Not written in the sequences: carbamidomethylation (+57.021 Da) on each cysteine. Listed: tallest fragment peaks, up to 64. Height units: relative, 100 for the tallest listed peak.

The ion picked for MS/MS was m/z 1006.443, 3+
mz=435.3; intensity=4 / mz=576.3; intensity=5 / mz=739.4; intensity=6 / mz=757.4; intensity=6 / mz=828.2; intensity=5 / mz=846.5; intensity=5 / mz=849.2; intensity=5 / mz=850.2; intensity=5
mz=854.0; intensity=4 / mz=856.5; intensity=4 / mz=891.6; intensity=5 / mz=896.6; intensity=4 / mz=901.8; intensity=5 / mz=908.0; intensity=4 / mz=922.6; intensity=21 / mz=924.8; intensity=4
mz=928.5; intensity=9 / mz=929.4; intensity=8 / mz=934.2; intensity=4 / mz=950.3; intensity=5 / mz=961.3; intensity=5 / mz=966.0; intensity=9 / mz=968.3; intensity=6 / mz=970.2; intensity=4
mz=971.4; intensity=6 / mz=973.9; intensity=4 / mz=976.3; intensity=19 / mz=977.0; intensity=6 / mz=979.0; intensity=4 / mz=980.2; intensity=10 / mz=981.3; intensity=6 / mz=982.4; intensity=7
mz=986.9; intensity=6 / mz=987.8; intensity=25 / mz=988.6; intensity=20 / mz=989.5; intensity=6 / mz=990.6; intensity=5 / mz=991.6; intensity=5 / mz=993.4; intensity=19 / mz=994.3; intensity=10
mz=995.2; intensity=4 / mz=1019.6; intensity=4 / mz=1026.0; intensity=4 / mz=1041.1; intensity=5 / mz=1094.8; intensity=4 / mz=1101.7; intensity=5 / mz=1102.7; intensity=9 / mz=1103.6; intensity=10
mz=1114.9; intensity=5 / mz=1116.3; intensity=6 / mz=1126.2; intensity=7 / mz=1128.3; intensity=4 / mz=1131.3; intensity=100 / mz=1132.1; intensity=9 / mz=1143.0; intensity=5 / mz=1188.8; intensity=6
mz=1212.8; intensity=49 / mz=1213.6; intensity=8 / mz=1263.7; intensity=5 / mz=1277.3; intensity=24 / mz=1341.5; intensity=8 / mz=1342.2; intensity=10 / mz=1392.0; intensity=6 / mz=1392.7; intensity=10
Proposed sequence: SFTEEYPIVSIEDPFDQDDWEHYR
Match confidence: fairly high, 90%
Molecular formula: C137H185N31O47 | Theoretical neutral mass: 3016.3039 Da | Matched intensity: 42% | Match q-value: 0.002 | Precursor neutral mass: 3016.307 Da
Fragment annotation:
mz=435.3; intensity=4; ion=unknown / mz=576.3; intensity=5; ion=unknown / mz=739.4; intensity=6; ion=b6-H2O / mz=757.4; intensity=6; ion=b6 / mz=828.2; intensity=5; ion=unknown / mz=846.5; intensity=5; ion=unknown / mz=849.2; intensity=5; ion=unknown / mz=850.2; intensity=5; ion=unknown
mz=854.0; intensity=4; ion=unknown / mz=856.5; intensity=4; ion=unknown / mz=891.6; intensity=5; ion=unknown / mz=896.6; intensity=4; ion=unknown / mz=901.8; intensity=5; ion=unknown / mz=908.0; intensity=4; ion=unknown / mz=922.6; intensity=21; ion=y22-H2O+++ / mz=924.8; intensity=4; ion=unknown
mz=928.5; intensity=9; ion=y22+++ / mz=929.4; intensity=8; ion=unknown / mz=934.2; intensity=4; ion=unknown / mz=950.3; intensity=5; ion=unknown / mz=961.3; intensity=5; ion=unknown / mz=966.0; intensity=9; ion=unknown / mz=968.3; intensity=6; ion=unknown / mz=970.2; intensity=4; ion=unknown
mz=971.4; intensity=6; ion=unknown / mz=973.9; intensity=4; ion=unknown / mz=976.3; intensity=19; ion=y15++ / mz=977.0; intensity=6; ion=unknown / mz=979.0; intensity=4; ion=unknown / mz=980.2; intensity=10; ion=unknown / mz=981.3; intensity=6; ion=unknown / mz=982.4; intensity=7; ion=unknown
mz=986.9; intensity=6; ion=unknown / mz=987.8; intensity=25; ion=unknown / mz=988.6; intensity=20; ion=unknown / mz=989.5; intensity=6; ion=unknown / mz=990.6; intensity=5; ion=unknown / mz=991.6; intensity=5; ion=unknown / mz=993.4; intensity=19; ion=unknown / mz=994.3; intensity=10; ion=unknown
mz=995.2; intensity=4; ion=unknown / mz=1019.6; intensity=4; ion=unknown / mz=1026.0; intensity=4; ion=y16++ / mz=1041.1; intensity=5; ion=unknown / mz=1094.8; intensity=4; ion=unknown / mz=1101.7; intensity=5; ion=unknown / mz=1102.7; intensity=9; ion=unknown / mz=1103.6; intensity=10; ion=unknown
mz=1114.9; intensity=5; ion=unknown / mz=1116.3; intensity=6; ion=unknown / mz=1126.2; intensity=7; ion=unknown / mz=1128.3; intensity=4; ion=unknown / mz=1131.3; intensity=100; ion=y18++ / mz=1132.1; intensity=9; ion=unknown / mz=1143.0; intensity=5; ion=unknown / mz=1188.8; intensity=6; ion=unknown
mz=1212.8; intensity=49; ion=y19++ / mz=1213.6; intensity=8; ion=unknown / mz=1263.7; intensity=5; ion=unknown / mz=1277.3; intensity=24; ion=y20++ / mz=1341.5; intensity=8; ion=y21++ / mz=1342.2; intensity=10; ion=unknown / mz=1392.0; intensity=6; ion=y22++ / mz=1392.7; intensity=10; ion=unknown

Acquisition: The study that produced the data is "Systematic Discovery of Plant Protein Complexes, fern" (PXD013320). Organism(s): Ceratopteris richardii. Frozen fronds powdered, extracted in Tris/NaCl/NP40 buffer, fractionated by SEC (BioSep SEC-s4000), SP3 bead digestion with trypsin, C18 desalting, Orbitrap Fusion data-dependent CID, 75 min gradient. Sample details: run type: fraction series; material: frond extract; extract: native extract, size exclusion chromatography. The digestion used trypsin. The mass spectrometer used for acquisition was Orbitrap Fusion. The fragment scans are low resolution (about ±0.5 m/z).